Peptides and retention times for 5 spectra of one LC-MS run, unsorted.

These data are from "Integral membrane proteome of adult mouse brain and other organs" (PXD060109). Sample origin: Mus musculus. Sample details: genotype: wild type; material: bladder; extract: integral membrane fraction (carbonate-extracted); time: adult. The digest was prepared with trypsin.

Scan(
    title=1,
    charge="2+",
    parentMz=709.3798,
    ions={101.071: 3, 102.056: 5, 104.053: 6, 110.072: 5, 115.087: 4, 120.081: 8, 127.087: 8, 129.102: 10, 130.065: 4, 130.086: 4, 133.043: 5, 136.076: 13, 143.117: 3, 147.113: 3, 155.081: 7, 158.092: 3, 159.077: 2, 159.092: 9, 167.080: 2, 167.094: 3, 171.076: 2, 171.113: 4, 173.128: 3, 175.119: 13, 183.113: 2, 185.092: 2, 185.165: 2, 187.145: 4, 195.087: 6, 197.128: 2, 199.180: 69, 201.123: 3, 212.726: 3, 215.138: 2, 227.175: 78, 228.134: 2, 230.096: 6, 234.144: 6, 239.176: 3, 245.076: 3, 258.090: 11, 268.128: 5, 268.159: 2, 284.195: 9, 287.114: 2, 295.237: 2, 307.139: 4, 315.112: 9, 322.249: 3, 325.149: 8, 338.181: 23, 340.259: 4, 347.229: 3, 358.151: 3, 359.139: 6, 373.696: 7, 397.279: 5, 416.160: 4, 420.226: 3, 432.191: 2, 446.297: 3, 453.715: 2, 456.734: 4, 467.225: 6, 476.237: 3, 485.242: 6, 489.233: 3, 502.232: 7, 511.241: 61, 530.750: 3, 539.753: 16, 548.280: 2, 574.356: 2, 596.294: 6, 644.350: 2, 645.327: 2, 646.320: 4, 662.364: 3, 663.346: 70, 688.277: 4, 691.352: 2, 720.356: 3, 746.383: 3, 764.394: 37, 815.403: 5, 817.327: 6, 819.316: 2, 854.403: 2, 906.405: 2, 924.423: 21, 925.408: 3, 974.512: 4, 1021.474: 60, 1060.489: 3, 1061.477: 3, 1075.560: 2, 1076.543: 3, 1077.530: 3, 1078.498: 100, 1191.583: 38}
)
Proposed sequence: LLLGPC[Carbamidomethyl]TPVQ[Deamidated]YR (firm, 99%)
Fragment assignments: 127.09: GP-CO internal | 133.04: immonium C(cam) | 136.08: immonium Y | 143.12: LG-CO internal | 155.08: GP internal | 158.09: y1-NH3 | 171.11: LG internal | 175.12: y1 | 197.13: PV internal | 199.18: a2 | 227.18: b2 | 230.10: PC[Carbamidomethyl]-CO internal | 258.09: PC[Carbamidomethyl] internal | 284.20: LLG internal | 315.11: GPC[Carbamidomethyl] internal | 322.25: b3-H2O | 338.18: y2 | 340.26: b3 | 359.14: PC[Carbamidomethyl]T internal | 373.70: y6-H2O++ | 397.28: b4 | 416.16: GPC[Carbamidomethyl]T internal | 453.72: y7-H2O++ | 467.23: y3 | 489.23: PVQ[Deamidated]Y internal | 502.23: y8-H2O++ | 511.24: y8++ | 530.75: y9-H2O++ | 539.75: y9++ | 548.28: y4-H2O | 596.29: y10++ | 646.32: y5-NH3 | 663.35: y5 | 746.38: y6-H2O | 764.39: y6 | 906.41: y7-H2O | 924.42: y7 | 1021.47: y8 | 1060.49: y9-H2O | 1061.48: y9-NH3 | 1078.50: y9 | 1191.58: y10
tR = 95.4 min

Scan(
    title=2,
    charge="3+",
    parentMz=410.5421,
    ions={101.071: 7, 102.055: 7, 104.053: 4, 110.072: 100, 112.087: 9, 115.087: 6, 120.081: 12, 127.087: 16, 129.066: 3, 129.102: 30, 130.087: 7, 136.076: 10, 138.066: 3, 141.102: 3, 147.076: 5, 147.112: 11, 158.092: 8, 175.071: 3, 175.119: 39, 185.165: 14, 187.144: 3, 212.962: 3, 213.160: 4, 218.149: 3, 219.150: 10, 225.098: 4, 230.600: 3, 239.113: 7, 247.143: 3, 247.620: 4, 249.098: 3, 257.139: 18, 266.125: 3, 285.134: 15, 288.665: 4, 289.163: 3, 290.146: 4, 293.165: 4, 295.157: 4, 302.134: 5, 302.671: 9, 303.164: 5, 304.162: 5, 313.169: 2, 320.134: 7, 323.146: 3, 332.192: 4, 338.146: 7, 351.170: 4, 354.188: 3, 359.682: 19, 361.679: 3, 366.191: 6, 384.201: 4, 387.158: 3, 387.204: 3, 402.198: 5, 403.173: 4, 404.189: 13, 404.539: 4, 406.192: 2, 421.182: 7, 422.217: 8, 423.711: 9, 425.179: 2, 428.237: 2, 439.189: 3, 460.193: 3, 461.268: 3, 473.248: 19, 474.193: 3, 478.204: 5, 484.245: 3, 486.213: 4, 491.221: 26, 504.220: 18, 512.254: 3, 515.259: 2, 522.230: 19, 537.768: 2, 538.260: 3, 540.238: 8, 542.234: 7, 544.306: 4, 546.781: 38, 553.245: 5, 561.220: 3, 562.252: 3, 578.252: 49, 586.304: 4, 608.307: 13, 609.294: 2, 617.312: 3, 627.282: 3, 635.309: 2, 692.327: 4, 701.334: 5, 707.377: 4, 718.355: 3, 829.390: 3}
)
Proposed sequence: HFVQN[Deamidated]GTNRR (good, 95%)
Fragment assignments: 101.07: immonium Q | 110.07: immonium H | 112.09: immonium R-NH3 | 120.08: immonium F | 158.09: y1-NH3 | 175.12: y1 | 257.14: a2 | 285.13: b2 | 293.17: y5-H2O++ | 351.17: y6-NH3++ | 359.68: y6++ | 366.19: b3-H2O | 384.20: b3 | 404.54: precursor-H2O+++ | 423.71: y7++ | 428.24: y3-NH3 | 473.25: y8++ | 512.25: b4 | 537.77: y9-H2O++ | 538.26: y9-NH3++ | 546.78: y9++ | 586.30: y5-NH3 | 627.28: b5 | 701.33: y6-NH3 | 718.36: y6 | 829.39: y7-NH3
tR = 21.0 min

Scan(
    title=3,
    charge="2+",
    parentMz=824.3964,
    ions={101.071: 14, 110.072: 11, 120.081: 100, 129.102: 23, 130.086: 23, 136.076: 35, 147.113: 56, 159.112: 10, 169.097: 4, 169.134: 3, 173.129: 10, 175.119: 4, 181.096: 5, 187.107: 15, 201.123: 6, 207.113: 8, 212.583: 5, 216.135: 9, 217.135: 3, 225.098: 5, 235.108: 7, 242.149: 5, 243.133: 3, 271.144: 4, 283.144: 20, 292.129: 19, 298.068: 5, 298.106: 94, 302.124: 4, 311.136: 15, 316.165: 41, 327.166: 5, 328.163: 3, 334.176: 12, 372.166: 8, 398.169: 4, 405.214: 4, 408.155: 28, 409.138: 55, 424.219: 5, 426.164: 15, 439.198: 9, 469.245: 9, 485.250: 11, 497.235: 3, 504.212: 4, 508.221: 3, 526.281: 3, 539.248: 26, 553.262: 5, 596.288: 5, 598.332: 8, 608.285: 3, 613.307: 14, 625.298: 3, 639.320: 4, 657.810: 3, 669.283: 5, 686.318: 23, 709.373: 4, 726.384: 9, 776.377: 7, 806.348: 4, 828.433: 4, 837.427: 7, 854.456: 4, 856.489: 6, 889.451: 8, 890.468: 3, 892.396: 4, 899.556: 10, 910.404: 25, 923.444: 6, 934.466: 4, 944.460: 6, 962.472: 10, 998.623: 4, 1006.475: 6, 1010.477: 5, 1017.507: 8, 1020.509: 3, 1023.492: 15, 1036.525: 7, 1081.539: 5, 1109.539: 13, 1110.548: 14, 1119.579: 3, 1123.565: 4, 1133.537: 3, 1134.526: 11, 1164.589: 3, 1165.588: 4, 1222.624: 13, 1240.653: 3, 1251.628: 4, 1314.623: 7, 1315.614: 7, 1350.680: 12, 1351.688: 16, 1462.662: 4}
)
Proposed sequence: VSFYQLSHFLQC[Trioxidation]K (good, 90%)
Fragment assignments: 101.07: immonium Q | 110.07: immonium H | 120.08: immonium F | 129.10: y1-H2O | 130.09: y1-NH3 | 136.08: immonium Y | 147.11: y1 | 159.11: a2 | 169.10: b2-H2O | 173.13: LS-CO internal | 187.11: b2 | 201.12: LS internal | 207.11: SF-CO internal | 225.10: SH internal | 235.11: SF internal | 242.15: QL internal | 283.14: FY-CO internal | 292.13: YQ internal | 298.11: y2 | 311.14: FY internal | 316.17: b3-H2O | 334.18: b3 | 372.17: SHF internal | 398.17: SFY internal | 405.21: YQL internal | 408.16: y3-H2O | 409.14: y3-NH3 | 426.16: y3 | 439.20: FYQ internal | 469.25: a4 | 485.25: LSHF internal | 497.24: b4 | 526.28: HFLQ internal | 539.25: y4 | 625.30: b5 | 657.81: y10++ | 686.32: y5 | 806.35: y6-NH3 | 892.40: y7-H2O | 910.40: y7 | 944.46: b8-H2O | 962.47: b8 | 1023.49: y8 | 1081.54: a9 | 1109.54: b9 | 1110.55: b9 isotope | 1133.54: y9-H2O | 1134.53: y9-NH3 | 1222.62: b10 | 1314.62: y10 | 1350.68: b11 | 1351.69: b11 isotope
tR = 128.8 min

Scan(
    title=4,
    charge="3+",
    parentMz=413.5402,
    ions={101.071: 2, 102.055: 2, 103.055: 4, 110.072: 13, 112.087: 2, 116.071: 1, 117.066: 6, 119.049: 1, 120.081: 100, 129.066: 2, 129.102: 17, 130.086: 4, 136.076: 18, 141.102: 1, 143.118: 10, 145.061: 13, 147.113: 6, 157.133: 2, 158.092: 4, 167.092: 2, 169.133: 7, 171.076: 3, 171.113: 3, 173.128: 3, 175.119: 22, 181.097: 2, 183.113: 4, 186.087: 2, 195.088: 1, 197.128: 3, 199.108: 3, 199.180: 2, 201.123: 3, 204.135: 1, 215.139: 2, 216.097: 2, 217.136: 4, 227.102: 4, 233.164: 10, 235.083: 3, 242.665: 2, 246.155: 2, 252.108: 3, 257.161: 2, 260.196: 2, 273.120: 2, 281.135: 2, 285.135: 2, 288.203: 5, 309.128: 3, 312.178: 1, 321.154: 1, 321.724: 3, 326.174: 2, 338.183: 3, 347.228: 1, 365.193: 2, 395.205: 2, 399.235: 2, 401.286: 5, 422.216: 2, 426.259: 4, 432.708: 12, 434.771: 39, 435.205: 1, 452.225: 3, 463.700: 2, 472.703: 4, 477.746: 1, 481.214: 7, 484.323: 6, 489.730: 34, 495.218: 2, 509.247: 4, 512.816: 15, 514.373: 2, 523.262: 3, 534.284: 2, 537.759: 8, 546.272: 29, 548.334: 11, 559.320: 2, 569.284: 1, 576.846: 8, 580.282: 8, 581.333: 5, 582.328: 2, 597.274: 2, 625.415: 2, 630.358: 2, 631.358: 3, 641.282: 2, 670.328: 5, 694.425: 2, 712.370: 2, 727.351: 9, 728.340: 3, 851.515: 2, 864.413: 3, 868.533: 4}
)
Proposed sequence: FLNH[Carbamidomethyl]FANYR (good, 90%)
Fragment assignments: 110.07: immonium H | 112.09: immonium R-NH3 | 120.08: immonium F | 136.08: immonium Y | 158.09: y1-NH3 | 175.12: y1 | 186.09: AN internal | 233.16: a2 | 281.14: NH[Carbamidomethyl]-CO internal | 309.13: NH[Carbamidomethyl] internal | 321.15: y2-NH3 | 338.18: y2 | 422.22: LNH[Carbamidomethyl] internal | 432.71: y6++ | 452.23: y3 | 481.21: y7-NH3++ | 489.73: y7++ | 523.26: y4 | 537.76: y8-NH3++ | 546.27: y8++ | 569.28: b4 | 670.33: y5 | 864.41: y6
tR = 66.0 min

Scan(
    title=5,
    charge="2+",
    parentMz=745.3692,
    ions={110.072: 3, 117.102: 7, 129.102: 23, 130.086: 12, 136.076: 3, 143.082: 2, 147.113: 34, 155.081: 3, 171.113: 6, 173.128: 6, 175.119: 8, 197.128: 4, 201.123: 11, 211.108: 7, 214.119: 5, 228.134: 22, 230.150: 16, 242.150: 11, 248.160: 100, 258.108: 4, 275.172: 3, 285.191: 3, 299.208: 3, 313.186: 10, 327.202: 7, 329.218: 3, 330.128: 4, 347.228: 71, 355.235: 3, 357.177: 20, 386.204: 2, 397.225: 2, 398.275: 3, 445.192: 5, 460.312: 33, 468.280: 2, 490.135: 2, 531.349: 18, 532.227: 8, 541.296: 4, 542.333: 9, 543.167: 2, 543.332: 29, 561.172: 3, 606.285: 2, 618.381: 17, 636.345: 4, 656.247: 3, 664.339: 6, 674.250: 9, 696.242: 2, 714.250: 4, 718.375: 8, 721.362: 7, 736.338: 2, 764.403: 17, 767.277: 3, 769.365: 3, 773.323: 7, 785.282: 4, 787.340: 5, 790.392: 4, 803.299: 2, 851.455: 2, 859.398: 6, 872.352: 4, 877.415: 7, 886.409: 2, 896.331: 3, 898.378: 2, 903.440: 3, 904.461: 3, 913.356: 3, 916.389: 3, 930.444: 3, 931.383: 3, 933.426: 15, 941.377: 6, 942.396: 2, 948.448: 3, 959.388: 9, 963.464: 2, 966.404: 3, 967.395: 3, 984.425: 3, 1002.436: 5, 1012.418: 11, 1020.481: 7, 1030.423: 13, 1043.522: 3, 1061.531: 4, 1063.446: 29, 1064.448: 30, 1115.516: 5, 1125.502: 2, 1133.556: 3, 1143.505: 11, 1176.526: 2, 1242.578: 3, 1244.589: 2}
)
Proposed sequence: VQELGHGC[Trioxidation]SALVTK (good, 90%)
Fragment assignments: 110.07: immonium H | 129.10: y1-H2O | 130.09: y1-NH3 | 147.11: y1 | 171.11: LG internal | 173.13: VT-CO internal | 201.12: VT internal | 211.11: b2-NH3 | 228.13: b2 | 230.15: y2-H2O | 248.16: y2 | 258.11: QE internal | 329.22: y3-H2O | 347.23: y3 | 357.18: b3 | 460.31: y4 | 531.35: y5 | 618.38: y6 | 636.35: a6 | 664.34: b6 | 721.36: b7 | 872.35: b8 | 941.38: b9-H2O | 959.39: b9 | 963.46: y9 | 1002.44: a10 | 1012.42: b10-H2O | 1020.48: y10 | 1030.42: b10 | 1115.52: a11 | 1125.50: b11-H2O | 1133.56: y11 | 1143.51: b11 | 1242.58: b12 | 1244.59: y12-H2O
tR = 55.8 min